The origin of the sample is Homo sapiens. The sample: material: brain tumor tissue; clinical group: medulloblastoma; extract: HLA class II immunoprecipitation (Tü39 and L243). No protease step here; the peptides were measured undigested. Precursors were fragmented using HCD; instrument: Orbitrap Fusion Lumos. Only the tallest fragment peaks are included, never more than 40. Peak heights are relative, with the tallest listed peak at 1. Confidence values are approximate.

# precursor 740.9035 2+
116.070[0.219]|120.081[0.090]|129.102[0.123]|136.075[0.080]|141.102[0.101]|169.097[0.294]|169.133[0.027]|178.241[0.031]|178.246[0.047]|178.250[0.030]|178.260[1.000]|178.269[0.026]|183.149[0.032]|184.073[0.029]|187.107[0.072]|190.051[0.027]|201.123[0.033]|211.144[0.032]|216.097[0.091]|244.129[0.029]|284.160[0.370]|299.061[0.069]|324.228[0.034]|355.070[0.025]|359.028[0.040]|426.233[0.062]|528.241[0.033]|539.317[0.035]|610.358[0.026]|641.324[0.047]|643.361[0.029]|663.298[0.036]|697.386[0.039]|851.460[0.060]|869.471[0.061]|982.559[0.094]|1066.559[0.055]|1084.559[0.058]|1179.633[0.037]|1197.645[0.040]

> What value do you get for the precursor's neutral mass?
1479.792 Da, found by subtracting 1.00728 from the m/z and multiplying the difference by 2.

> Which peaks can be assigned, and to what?
284.160 is y(3); 169.097 is y(2)-H2O; 116.070 is y(1); 216.097 is b(2); 187.107 is y(2); 426.233 is b(4); 1084.559 is b(11); 1066.559 is b(11)-H2O; 1197.645 is b(12); 697.386 is b(7); 1179.633 is b(12)-H2O; 539.317 is b(5); 324.228 is int(PLI); 610.358 is int(PLIGTQ)

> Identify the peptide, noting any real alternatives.
SQPLIGTQSTAIPAP, probability 0.99

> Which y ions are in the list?
y1, y2 and y3.

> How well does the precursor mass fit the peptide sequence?
The error is -0.6 ppm relative to the theoretical m/z of 740.9039.